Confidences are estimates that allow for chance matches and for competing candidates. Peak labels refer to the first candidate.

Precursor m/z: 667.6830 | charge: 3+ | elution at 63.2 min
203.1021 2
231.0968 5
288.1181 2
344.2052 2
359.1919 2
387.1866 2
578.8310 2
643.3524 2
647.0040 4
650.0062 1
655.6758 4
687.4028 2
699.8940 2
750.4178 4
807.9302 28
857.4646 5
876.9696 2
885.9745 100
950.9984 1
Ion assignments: y5 at 687.4028 | y5^2+ at 344.2052 | y10^2+ at 578.8310 | y11^2+ +E at 643.3524 | y12^2+ +L at 699.8940 | y13^2+ +T at 750.4178 | y14^2+ +D at 807.9302 | y15^2+ +V at 857.4646 | y16^2+ +G at 885.9745 | b2 +TE at 231.0968 | b3 +G at 288.1181 | b4 +V at 387.1866 | y16-H2O^2+ at 876.9696 | a2 at 203.1021 | a4 at 359.1919
Best candidate: TEGVDTLEGLALDWIGRR (high, 90%)
Modified residues: none; Formula: C87H141N25O29; Calculated monoisotopic mass: 2000.0327 Da; Precursor mass error: -2.8 ppm; Explained intensity: 94%; Organism: Mus musculus; Observed mass: 2000.027 Da; Cleavage: one end was not made by the enzyme; Order taken from the database: T1-E2, G9-D13, W14-R18

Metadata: The sample was obtained from Mus musculus. Sample details: genotype: humanized sickle cell disease (Townes); material: urinary exosomes. The proteins were cleaved with trypsin. MS instrument: LTQ Orbitrap | fragmentation: CID.